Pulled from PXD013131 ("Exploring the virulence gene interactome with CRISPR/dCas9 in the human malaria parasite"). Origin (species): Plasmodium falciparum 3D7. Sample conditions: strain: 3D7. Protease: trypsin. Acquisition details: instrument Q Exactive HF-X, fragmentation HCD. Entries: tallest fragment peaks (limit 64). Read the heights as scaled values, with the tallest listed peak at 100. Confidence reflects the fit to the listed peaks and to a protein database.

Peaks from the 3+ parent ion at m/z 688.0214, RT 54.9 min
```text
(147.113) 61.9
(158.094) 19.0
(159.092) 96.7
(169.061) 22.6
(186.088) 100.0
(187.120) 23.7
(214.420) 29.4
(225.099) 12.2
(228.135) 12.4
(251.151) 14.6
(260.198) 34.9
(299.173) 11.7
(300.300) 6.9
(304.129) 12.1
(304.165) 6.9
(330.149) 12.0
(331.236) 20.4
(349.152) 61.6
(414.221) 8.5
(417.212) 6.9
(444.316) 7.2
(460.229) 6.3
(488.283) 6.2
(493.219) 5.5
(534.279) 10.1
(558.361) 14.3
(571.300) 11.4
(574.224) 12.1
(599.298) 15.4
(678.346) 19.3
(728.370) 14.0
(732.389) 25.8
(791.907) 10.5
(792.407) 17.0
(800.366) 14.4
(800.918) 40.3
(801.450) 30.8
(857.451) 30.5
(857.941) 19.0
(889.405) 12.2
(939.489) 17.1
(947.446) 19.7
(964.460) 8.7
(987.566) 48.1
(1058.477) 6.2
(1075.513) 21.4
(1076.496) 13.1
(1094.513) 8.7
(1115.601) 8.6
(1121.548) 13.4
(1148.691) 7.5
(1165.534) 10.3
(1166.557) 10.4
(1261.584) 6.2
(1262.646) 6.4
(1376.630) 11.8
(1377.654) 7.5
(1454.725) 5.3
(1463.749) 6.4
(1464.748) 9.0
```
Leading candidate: ANYLHSNFQWDKNLALK
Reliability: confident, 99%
Formula: C95H140N26O26
Theoretical neutral mass: 2061.0432 Da
Mass error: -0.4 ppm
Matched intensity: 68%
Bonds covered: 13 of 16
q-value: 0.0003
Protein match: Elongation factor 2 (PF3D7_1451100, Q8IKW5)
Residues: 606-622
Species: Plasmodium falciparum
Residues whose order the peaks leave open: A1-N2, S6-N7, D11-K12
What each peak is:
```text
(147.113) 61.9 y1
(158.094) 19.0 a2
(159.092) 96.7 immonium W
(169.061) 22.6 b2-NH3
(186.088) 100.0 b2
(187.120) 23.7 ?
(214.420) 29.4 ?
(225.099) 12.2 int. HS
(228.135) 12.4 int. NL
(251.151) 14.6 int. LH
(260.198) 34.9 y2
(299.173) 11.7 int. NLA
(300.300) 6.9 ?
(304.129) 12.1 ?
(304.165) 6.9 ?
(330.149) 12.0 ?
(331.236) 20.4 y3
(349.152) 61.6 b3
(414.221) 8.5 ?
(417.212) 6.9 ?
(444.316) 7.2 y4
(460.229) 6.3 ?
(488.283) 6.2 ?
(493.219) 5.5 ?
(534.279) 10.1 ?
(558.361) 14.3 y5
(571.300) 11.4 a5
(574.224) 12.1 ?
(599.298) 15.4 b5
(678.346) 19.3 ?
(728.370) 14.0 ?
(732.389) 25.8 y12(2+)
(791.907) 10.5 y13-H2O(2+)
(792.407) 17.0 y13-NH3(2+)
(800.366) 14.4 b7
(800.918) 40.3 y13(2+)
(801.450) 30.8 ?
(857.451) 30.5 y14(2+)
(857.941) 19.0 ?
(889.405) 12.2 ?
(939.489) 17.1 ?
(947.446) 19.7 b8
(964.460) 8.7 ?
(987.566) 48.1 y8
(1058.477) 6.2 b9-NH3
(1075.513) 21.4 b9
(1076.496) 13.1 ?
(1094.513) 8.7 ?
(1115.601) 8.6 ?
(1121.548) 13.4 ?
(1148.691) 7.5 ?
(1165.534) 10.3 ?
(1166.557) 10.4 ?
(1261.584) 6.2 b10
(1262.646) 6.4 ?
(1376.630) 11.8 ?
(1377.654) 7.5 ?
(1454.725) 5.3 ?
(1463.749) 6.4 y12
(1464.748) 9.0 y12 iso1
```